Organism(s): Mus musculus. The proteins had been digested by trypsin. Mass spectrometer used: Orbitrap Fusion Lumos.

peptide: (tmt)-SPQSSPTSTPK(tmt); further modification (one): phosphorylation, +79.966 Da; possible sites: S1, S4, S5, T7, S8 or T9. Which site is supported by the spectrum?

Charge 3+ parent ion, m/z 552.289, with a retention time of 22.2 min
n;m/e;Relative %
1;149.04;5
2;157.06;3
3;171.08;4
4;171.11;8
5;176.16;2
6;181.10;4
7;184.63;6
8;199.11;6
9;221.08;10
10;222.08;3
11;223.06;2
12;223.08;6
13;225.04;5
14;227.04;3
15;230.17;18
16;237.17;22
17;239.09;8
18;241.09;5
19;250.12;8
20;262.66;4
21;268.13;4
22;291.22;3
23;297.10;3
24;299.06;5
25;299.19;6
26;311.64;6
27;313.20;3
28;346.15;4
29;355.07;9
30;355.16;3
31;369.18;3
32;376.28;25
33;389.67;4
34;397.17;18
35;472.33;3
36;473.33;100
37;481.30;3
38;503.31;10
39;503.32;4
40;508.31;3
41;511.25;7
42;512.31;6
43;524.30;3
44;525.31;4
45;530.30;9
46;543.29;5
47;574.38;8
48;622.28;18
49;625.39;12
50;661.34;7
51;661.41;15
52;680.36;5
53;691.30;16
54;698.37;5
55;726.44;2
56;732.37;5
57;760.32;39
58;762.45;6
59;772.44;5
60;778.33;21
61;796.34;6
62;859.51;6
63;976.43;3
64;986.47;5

The modification is on S1: (tmt)-S(ph)PQSSPTSTPK(tmt). b1 at 397.17 and b3 at 622.28: consistent with S1, not with S4. Placement on S1 fits b1 at 397.17 and b3 at 622.28; placement on S5 does not. On the basis of b1 at 397.17, b3 at 622.28 and y5 at 762.45, the site that fits is S1, not T7.

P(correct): 0.99
Peak labels:
- y1, 376.28
- y2, 473.33
- y2^2+, 237.17
- y3, 574.38
- y4, 661.41
- y5, 762.45
- y6, 859.51
- b1, 397.17
- b3, 622.28
- b5, 796.34
- b3-H3PO4, 524.30
- b4-H2O, 691.30
- b5-H3PO4, 698.37
- b5-H2O, 778.33
- b7-H2O, 976.43
- a1, 369.18
- PT-CO internal, 171.11
- PT-H2O internal, 181.10
- PT internal, 199.11
- tag ion, 230.17